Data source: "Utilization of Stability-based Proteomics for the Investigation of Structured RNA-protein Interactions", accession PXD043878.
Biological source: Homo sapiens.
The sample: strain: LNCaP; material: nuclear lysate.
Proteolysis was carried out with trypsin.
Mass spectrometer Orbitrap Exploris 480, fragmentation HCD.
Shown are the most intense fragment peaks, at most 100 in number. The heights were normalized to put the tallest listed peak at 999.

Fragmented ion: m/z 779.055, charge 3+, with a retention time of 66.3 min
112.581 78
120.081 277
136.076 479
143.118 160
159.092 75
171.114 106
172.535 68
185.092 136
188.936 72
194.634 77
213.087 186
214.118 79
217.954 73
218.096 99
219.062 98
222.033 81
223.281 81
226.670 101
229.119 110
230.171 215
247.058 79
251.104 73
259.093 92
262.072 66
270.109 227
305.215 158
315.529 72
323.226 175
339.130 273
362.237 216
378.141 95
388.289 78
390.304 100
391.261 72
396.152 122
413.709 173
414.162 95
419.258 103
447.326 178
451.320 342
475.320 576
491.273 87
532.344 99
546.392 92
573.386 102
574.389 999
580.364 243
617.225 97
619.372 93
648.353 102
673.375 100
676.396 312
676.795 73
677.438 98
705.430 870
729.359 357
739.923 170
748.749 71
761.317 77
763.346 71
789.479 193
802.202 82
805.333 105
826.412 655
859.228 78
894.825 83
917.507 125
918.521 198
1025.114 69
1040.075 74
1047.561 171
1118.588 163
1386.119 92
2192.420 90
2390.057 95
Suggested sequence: (+304.21)-GIVMPDGSGIYDPC(+45.99)EK(+304.21), probability 99%
Mods: a TMTpro tag on the N-terminus, methylthio (MMTS) blocking on C14 and a TMTpro tag on K16 | Explained intensity: 55% | Bond coverage: 10 of 15 | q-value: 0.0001 | Source protein: Interleukin enhancer-binding factor 3 (ILF3, Q12906) | Residues: 282-297 | Organism: Homo sapiens | Observed mass: 2334.143 Da
Peaks accounted for: 451.320 y1, 580.364 y2, 729.359 y3, 826.412 y4, 413.709 y4^2, 362.237 b1, 475.320 b2, 574.389 b3, 705.430 b4, 917.507 b6, 1118.588 b9, 447.326 a2, 546.392 a3, 677.438 a4, 143.118 internal GI-CO, 171.114 internal GI, 185.092 internal PD-CO, 213.087 internal PD, 219.062 internal PC(+45.99)-CO, 247.058 internal PC(+45.99), 270.109 internal PDG, 414.162 internal PDGSG, 136.076 immonium Y, 305.215 whole tag